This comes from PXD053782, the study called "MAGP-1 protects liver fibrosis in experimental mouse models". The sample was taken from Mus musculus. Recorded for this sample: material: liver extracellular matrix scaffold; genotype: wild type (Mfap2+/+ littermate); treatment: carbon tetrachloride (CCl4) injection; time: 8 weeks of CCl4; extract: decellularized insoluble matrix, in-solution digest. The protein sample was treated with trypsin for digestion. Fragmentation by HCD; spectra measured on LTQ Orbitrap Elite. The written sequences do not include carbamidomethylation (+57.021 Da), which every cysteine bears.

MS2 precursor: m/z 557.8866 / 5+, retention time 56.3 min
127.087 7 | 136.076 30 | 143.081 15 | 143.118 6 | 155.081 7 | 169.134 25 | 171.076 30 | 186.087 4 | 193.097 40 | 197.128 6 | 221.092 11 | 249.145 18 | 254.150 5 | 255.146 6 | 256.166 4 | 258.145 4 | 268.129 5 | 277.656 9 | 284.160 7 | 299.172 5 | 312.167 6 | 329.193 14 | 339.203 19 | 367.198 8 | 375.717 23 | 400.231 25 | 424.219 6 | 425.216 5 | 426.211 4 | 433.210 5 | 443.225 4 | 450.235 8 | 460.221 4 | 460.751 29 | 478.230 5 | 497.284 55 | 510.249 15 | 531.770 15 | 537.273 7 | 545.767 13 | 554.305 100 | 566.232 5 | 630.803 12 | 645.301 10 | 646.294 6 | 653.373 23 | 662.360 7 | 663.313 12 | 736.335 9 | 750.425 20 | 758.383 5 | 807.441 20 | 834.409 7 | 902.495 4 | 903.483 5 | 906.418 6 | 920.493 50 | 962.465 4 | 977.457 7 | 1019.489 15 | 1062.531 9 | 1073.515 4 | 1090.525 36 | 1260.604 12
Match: GYSGLQGLP[+15.9949]GLAGLHGDQGAP[+15.9949]GPVGPAGPR
Certainty: unlikely
Neutral mass: 2784.397 Da
Assigned peaks: 127.09 internal GP-28; 136.08 imm Y; 143.08 internal P[+15.9949]G-28; 155.08 internal GP; 169.13 internal PV-28; 171.08 internal P[+15.9949]G; 186.09 internal QG; 193.10 a2; 197.13 internal PV; 221.09 b2; 249.15 y5^2; 254.15 internal GPV; 255.15 y2-17; 258.15 internal SGL; 268.13 internal P[+15.9949]GP; 277.66 y6^2; 284.16 internal GLP[+15.9949]; 299.17 internal GLQ; 312.17 y3-17; 329.19 y3; 367.20 internal P[+15.9949]GPV; 375.72 y8^2; 400.23 y4; 424.22 internal P[+15.9949]GPVG; 450.24 a5; 460.22 b5-18; 460.75 y10^2; 478.23 b5; 497.28 y5; 537.27 y6-17; 554.31 y6; 645.30 b7-18; 653.37 y7; 663.31 b7; 750.43 y8; 758.38 b8-18; 807.44 y9; 920.49 y10